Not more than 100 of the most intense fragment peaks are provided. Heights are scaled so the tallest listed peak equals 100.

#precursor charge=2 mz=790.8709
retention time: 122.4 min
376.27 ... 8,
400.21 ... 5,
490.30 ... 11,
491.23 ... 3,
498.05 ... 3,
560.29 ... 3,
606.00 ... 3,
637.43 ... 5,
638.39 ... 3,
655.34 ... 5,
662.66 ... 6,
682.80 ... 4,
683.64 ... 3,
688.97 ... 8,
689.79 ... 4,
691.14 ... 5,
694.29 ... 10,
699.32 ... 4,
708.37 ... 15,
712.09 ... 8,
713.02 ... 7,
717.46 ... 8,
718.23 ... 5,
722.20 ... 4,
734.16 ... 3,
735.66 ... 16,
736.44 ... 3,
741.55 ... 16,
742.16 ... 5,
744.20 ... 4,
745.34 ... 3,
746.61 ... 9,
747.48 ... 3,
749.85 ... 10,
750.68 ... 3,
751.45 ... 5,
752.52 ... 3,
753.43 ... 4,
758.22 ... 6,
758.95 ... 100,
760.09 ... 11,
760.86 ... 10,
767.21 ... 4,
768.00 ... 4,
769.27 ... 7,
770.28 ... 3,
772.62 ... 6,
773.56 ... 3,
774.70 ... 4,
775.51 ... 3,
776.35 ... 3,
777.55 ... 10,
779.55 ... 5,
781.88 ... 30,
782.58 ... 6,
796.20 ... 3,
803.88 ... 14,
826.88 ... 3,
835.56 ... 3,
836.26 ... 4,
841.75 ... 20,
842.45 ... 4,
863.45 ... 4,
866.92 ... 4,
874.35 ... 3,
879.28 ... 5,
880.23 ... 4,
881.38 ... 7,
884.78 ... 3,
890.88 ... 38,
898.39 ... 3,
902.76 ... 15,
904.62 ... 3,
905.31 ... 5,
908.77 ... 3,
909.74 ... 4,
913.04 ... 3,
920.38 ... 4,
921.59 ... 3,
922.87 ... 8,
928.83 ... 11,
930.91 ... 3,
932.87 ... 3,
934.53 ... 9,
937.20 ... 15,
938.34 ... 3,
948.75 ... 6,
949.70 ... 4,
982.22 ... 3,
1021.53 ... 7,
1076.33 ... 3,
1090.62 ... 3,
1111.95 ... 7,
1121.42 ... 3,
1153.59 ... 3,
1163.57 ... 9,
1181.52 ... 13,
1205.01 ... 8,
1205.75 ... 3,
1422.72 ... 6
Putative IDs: {"[TMT6plex]-TC[Carbamidomethyl]SLTAASC[Carbamidomethyl]PHF": "99%"}
Modifications: a TMT 6/10/11-plex tag on the N-terminus, carbamidomethylation on C2 and carbamidomethylation on C9
Formula: C64[13C]4H106N17[15N]O21S2
Monoisotopic mass: 1579.7326 Da
Intensity explained: 13%
Bond coverage: 6 of 11
Organism: Rattus norvegicus
Peptide ends: one end was not made by the enzyme
Residues whose order the peaks leave open: T1-C2, S3-A6, P10-H11
Fragment matches: 400.21 y3 | 1090.62 y10 | 863.45 b6 | 934.53 b7 | 1021.53 b8 | 1181.52 b9 | 708.37 b11++ | 1163.57 b9-H2O | 781.88 parent-H2O++

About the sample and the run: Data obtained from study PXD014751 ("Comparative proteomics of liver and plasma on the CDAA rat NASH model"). Sample: Rattus norvegicus. Proteolysis: trypsin. Acquisition details: instrument Orbitrap Fusion Lumos, fragmentation CID. Fragments were measured at unit resolution, so match them within 0.5 m/z.